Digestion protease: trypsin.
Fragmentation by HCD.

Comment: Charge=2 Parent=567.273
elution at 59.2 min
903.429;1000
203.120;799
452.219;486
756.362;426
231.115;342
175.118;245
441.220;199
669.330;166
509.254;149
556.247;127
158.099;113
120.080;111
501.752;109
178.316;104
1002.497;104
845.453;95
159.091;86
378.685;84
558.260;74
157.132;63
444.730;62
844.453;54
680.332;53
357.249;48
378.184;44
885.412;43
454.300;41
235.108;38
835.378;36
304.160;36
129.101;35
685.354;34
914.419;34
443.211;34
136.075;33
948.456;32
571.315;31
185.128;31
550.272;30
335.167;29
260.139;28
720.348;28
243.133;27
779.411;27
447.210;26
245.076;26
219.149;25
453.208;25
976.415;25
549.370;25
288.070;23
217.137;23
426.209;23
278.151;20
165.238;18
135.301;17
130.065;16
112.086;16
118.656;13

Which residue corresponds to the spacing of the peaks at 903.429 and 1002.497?
The interval measures 99.068 and matches valine (V), residue mass 99.068.

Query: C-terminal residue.
R = arginine.

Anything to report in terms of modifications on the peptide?
No reportable modification.

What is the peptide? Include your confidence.
#1 MVFSLDHER (0.99)

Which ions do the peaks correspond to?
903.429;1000 y7
203.120;799 a2
452.219;486 y7^2
756.362;426 y6
231.115;342 b2
175.118;245 y1
441.220;199 y3
669.330;166 y5
509.254;149 ?
556.247;127 y4
158.099;113 ?
120.080;111 immonium F
501.752;109 y8^2
178.316;104 ?
1002.497;104 y8
845.453;95 ?
159.091;86 ?
378.685;84 y6^2
558.260;74 ?
157.132;63 ?
444.730;62 ?
844.453;54 ?
680.332;53 ?
357.249;48 ?
378.184;44 b3
885.412;43 y7-H2O
454.300;41 ?
235.108;38 internal FS
835.378;36 ?
304.160;36 y2
129.101;35 ?
685.354;34 ?
914.419;34 ?
443.211;34 y7-H2O^2
136.075;33 ?
948.456;32 ?
571.315;31 ?
185.128;31 ?
550.272;30 ?
335.167;29 y5^2
260.139;28 ?
720.348;28 ?
243.133;27 ?
779.411;27 ?
447.210;26 b4-H2O
245.076;26 ?
219.149;25 ?
453.208;25 internal SLDH
976.415;25 ?
549.370;25 ?
288.070;23 ?
217.137;23 ?
426.209;23 ?
278.151;20 ?
165.238;18 ?
135.301;17 ?
130.065;16 ?
112.086;16 immonium R-NH3
118.656;13 ?

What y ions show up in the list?
y1, y2, y3, y4, y5, y6, y7 and y8.

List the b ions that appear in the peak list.
b2 and b3.